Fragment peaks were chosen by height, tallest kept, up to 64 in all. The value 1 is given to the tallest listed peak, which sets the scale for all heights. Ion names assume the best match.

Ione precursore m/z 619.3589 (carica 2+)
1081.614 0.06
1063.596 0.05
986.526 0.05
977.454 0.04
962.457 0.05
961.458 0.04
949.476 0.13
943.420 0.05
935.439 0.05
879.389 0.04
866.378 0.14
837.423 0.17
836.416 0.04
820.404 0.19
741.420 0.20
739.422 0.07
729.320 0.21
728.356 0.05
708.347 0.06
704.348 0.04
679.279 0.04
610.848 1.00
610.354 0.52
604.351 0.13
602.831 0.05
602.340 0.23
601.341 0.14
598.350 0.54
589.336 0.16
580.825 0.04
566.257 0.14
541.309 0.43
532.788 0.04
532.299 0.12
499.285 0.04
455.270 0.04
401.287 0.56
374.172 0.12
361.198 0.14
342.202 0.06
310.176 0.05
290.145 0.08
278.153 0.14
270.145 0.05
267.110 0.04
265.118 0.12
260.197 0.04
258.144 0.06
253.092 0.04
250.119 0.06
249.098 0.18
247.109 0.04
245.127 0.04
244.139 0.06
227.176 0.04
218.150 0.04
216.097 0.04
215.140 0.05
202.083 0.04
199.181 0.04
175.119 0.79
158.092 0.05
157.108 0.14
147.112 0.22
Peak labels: y1 = 175.119 | y3 = 401.287 | y6 = 741.420 | y9 = 1081.614 | y9^2 = 541.309 | b2 = 244.139 | b7 = 837.423 | b9 = 1063.596 | b9^2 = 532.299 | y1-18 = 157.108 | y1-17 = 158.092 | y4-17 = 499.285 | y9-17^2 = 532.788 | b7-17 = 820.404 | p-18^2 = 610.354 | p-17^2 = 610.848 | internal LI-28 = 199.181 | internal LI = 227.176 | internal DLI = 342.202
Best candidate: RSPRPQDLIR
P(correct): 0.95
Other candidates: n/a
Molecular formula: C52H92N20O15
Error: -1.5 ppm
Share of listed intensity explained: 52%
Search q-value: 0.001
Neutral mass: 1236.703 Da

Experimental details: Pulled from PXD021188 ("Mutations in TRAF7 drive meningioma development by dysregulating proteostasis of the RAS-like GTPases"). Derived from Homo sapiens. Tryptic digests of meningeal cells; about 3 µg peptides on an Ultimate 3000 RSLCnano with in-house C18 column and 140 min gradient, coupled to a Q Exactive HF; data-dependent top-16 acquisition, positive mode, HCD. Sample details: material: primary meningeal cells; extract: tryptic digest, total proteome. Digestion: trypsin. MS instrument: Q Exactive HF.